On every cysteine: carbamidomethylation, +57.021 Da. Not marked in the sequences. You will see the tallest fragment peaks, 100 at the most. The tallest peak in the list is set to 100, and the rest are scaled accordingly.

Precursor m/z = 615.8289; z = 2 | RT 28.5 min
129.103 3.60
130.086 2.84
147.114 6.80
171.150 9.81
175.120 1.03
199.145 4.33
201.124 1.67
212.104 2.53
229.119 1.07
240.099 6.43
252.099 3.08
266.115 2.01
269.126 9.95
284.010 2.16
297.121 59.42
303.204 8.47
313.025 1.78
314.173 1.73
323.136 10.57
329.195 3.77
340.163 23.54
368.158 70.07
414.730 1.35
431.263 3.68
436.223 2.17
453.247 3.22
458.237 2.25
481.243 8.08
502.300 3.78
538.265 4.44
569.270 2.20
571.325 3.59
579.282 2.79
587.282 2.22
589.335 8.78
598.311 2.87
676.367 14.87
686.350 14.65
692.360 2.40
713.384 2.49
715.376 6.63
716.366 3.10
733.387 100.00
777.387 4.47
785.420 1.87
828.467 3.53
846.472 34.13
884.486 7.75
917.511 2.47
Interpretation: QGAGALGSSAQGVK, probability 0.99
Chemical formula: C50H87N17O19
Monoisotopic mass: 1229.6364 Da
Intensity explained: 73%
Residues the ladder does not order: Q1-G4, G12-V13
What each peak is:
129.103	y(1)-H2O
130.086	y(1)-NH3
147.114	y(1)
240.099	b(3)-NH3
297.121	b(4)-NH3
303.204	y(3)
368.158	b(5)-NH3
414.730	y(9)-H2O++
431.263	y(4)
481.243	b(6)-NH3
502.300	y(5)
538.265	b(7)-NH3
571.325	y(6)-H2O
589.335	y(6)
676.367	y(7)
715.376	y(8)-H2O
716.366	y(8)-NH3
733.387	y(8)
828.467	y(9)-H2O
846.472	y(9)
917.511	y(10)

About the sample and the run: Sample from Homo sapiens. Fragmentation | HCD.